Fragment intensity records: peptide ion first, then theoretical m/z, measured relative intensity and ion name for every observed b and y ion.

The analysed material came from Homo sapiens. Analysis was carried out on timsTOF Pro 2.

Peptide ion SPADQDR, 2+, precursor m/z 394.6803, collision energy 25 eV
• 371.156 — 25 (b4)
• 418.204 — 16 (y3)
• 533.231 — 36 (y4)
• 604.269 — 100 (y5)
• 701.321 — 22 (y6)

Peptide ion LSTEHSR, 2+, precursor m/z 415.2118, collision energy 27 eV
• 262.151 — 54 (y2)
• 399.210 — 78 (y3)
• 431.214 — 33 (b4)
• 528.253 — 97 (y4)
• 629.300 — 82 (y5)
• 716.332 — 100 (y6)

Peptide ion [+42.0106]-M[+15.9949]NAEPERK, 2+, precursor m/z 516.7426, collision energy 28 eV
• 303.214 — 13 (y2)
• 304.096 — 30 (b2)
• 375.133 — 19 (b3)
• 432.257 — 12 (y3)
• 504.176 — 9 (b4)
• 529.309 — 100 (y4)
• 658.352 — 73 (y5)
• 729.389 — 33 (y6)
• 730.271 — 3 (b6)
• 843.432 — 40 (y7)
• 886.372 — 6 (b7)

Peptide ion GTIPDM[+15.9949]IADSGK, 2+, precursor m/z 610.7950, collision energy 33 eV
• 291.166 — 40 (y3)
• 406.193 — 58 (y4)
• 477.230 — 88 (y5)
• 590.314 — 26 (y6)
• 737.350 — 15 (y7)
• 852.377 — 47 (y8)
• 949.430 — 100 (y9)

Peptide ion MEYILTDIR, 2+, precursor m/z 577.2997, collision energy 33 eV
• 261.090 — 77 (b2)
• 288.203 — 19 (y2)
• 403.230 — 24 (y3)
• 424.154 — 31 (b3)
• 504.278 — 64 (y4)
• 537.238 — 22 (b4)
• 617.362 — 71 (y5)
• 730.446 — 100 (y6)
• 893.509 — 49 (y7)
• 1022.552 — 12 (y8)

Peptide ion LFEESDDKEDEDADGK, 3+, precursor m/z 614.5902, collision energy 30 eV
• 204.134 — 14 (y2)
• 261.160 — 25 (b2)
• 319.161 — 28 (y3)
• 390.198 — 19 (y4)
• 390.202 — 35 (b3)
• 503.720 — 20 (y9²⁺)
• 505.225 — 29 (y5)
• 519.245 — 12 (b4)
• 561.233 — 27 (y10²⁺)
• 606.277 — 12 (b5)
• 618.747 — 24 (y11²⁺)
• 634.268 — 20 (y6)
• 662.263 — 43 (y12²⁺)
• 721.304 — 17 (b6)
• 726.784 — 66 (y13²⁺)
• 726.786 — 36 (b12²⁺)
• 749.295 — 6 (y7)
• 791.305 — 100 (y14²⁺)
• 819.818 — 16 (b14²⁺)
• 864.840 — 58 (y15²⁺)
• 878.337 — 34 (y8)
• 964.426 — 26 (b8)
• 1006.432 — 17 (y9)

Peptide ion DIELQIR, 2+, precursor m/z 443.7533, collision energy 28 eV
• 229.118 — 12 (b2)
• 288.203 — 11 (y2)
• 358.161 — 10 (b3)
• 416.262 — 20 (y3)
• 471.245 — 6 (b4)
• 529.346 — 15 (y4)
• 658.388 — 100 (y5)

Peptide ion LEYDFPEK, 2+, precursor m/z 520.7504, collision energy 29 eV
• 243.134 — 37 (b2)
• 373.208 — 96 (y3)
• 406.197 — 30 (b3)
• 520.277 — 33 (y4)
• 635.304 — 62 (y5)
• 668.293 — 68 (b5)
• 798.367 — 100 (y6)
• 927.409 — 96 (y7)

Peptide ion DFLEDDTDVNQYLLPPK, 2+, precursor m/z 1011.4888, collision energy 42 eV
• 263.103 — 100 (b2)
• 341.218 — 97 (y3)
• 376.187 — 62 (b3)
• 505.229 — 17 (b4)
• 567.386 — 65 (y5)
• 735.283 — 17 (b6)
• 858.508 — 40 (y7)
• 972.551 — 70 (y8)

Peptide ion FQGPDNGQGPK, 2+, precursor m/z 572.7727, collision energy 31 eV
• 244.166 — 11 (y2)
• 276.134 — 67 (b2)
• 301.187 — 25 (y3)
• 333.156 — 59 (b3)
• 486.267 — 50 (y5)
• 600.310 — 64 (y6)
• 659.278 — 11 (b6)
• 715.337 — 59 (y7)
• 812.390 — 91 (y8)
• 869.411 — 100 (y9)
• 998.433 — 34 (b10)